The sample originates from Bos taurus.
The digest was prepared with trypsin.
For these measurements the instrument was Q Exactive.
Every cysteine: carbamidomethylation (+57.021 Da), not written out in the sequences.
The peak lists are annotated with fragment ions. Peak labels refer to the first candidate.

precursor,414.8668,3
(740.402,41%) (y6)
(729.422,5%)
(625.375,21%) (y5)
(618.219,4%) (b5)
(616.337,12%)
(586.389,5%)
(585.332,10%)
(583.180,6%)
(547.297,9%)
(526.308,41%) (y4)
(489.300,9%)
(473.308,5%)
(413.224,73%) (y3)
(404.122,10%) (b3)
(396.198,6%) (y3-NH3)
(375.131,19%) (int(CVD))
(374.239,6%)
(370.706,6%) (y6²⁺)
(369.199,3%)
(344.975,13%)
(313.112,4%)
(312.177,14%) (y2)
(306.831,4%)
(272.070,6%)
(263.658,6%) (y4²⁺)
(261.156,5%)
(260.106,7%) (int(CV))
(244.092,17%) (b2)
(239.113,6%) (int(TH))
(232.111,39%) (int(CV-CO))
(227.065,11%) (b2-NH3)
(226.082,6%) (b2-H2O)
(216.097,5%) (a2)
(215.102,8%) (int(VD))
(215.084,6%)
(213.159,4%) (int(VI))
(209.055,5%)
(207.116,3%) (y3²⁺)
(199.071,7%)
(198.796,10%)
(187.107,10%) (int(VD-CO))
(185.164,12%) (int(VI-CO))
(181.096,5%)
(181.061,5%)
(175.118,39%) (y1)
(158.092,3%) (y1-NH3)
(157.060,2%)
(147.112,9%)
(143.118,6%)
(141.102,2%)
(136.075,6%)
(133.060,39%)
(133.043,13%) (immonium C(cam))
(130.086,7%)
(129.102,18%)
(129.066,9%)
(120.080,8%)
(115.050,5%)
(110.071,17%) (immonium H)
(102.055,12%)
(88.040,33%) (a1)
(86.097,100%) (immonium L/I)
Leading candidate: DQCVDVITHR
Probability: 99%
Observed mass: 1241.579 Da